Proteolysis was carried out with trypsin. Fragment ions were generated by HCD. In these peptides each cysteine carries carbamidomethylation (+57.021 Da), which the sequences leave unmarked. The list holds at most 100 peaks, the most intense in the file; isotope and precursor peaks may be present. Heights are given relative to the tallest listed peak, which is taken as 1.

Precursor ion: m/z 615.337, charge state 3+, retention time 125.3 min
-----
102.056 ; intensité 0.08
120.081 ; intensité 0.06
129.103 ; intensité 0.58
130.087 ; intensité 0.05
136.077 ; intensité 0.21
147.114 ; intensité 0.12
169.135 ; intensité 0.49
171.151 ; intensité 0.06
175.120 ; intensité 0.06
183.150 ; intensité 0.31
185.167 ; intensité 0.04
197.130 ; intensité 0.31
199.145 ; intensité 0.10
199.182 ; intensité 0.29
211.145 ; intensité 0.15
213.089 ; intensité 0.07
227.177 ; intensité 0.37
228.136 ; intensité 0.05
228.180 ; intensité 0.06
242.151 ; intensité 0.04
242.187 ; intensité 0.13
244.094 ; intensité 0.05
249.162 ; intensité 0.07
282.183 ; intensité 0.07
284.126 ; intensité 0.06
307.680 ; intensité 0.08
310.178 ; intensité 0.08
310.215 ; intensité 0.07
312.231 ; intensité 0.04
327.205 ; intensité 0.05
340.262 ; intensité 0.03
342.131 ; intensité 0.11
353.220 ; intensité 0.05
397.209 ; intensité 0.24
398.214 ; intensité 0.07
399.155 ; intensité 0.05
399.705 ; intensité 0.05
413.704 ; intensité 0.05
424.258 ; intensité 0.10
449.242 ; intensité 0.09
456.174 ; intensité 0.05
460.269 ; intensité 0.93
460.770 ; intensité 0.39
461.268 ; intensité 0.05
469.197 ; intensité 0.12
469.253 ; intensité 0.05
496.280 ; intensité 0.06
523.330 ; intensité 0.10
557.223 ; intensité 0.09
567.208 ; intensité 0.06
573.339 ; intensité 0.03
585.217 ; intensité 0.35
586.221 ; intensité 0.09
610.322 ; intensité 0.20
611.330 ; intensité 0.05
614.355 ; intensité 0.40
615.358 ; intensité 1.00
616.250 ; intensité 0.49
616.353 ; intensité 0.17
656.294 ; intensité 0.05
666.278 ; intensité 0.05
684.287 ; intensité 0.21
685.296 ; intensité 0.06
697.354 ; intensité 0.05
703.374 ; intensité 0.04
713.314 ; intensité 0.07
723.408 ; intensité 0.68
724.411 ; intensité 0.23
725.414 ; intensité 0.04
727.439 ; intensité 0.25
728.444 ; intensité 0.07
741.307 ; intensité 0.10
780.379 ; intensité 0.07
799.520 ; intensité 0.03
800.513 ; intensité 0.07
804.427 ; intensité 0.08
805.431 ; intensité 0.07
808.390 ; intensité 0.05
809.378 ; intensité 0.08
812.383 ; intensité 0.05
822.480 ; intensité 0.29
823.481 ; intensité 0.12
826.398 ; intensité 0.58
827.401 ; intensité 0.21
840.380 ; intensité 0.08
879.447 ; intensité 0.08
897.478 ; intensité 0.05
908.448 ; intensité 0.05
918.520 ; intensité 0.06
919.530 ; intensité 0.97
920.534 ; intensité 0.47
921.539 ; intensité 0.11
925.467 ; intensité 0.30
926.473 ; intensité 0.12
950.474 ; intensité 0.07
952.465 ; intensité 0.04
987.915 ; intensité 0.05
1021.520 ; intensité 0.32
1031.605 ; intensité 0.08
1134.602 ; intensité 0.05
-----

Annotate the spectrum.
y1+ +K = 147.114; y2+ +Y = 310.178; y3+ +S = 397.209; y4+ +V = 496.280; y5+ +N = 610.322; y6+ +L = 723.408; y7+ +V = 822.480; y8+ +P = 919.530; y8++ = 460.269; b2+ +LK = 242.187; b7+ = 697.354; b8+ +E = 826.398; b8++ = 413.704; b9+ +V = 925.467; y1-H2O+ = 129.103; y1-NH3+ = 130.087; b8-H2O+ = 808.390; b8-NH3+ = 809.378; b9-NH3+ = 908.448; a9+ = 897.478; int VP-CO = 169.135; int VP = 197.130; int PD = 213.089; int LN = 228.136; int EGG = 244.094; int PVL = 310.215; int VLN = 327.205; int PDE = 342.131; int PDEG = 399.155; int PVLN = 424.258; int PDEGG = 456.174; int PVLNV = 523.330; int PDEGGE = 585.217; E immonium = 102.056; Y immonium = 136.077; y3+ 13C = 398.214; y8++ 13C = 460.770; y8++ 13C2 = 461.268; int PDEGGE 13C = 586.221; y5+ 13C = 611.330; y6+ 13C = 724.411; y6+ 13C2 = 725.414; y7+ 13C = 823.481; b8+ 13C = 827.401; y8+ 13C = 920.534; y8+ 13C2 = 921.539; b9+ 13C = 926.473

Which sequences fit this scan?
LKPDEGGEVPVLNVSYK (confidence 99%)

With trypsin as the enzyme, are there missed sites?
None.

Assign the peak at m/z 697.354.
The ion observed at m/z 697.354 is b7+. It represents the first 7 residues (LKPDEGG), charge 1+.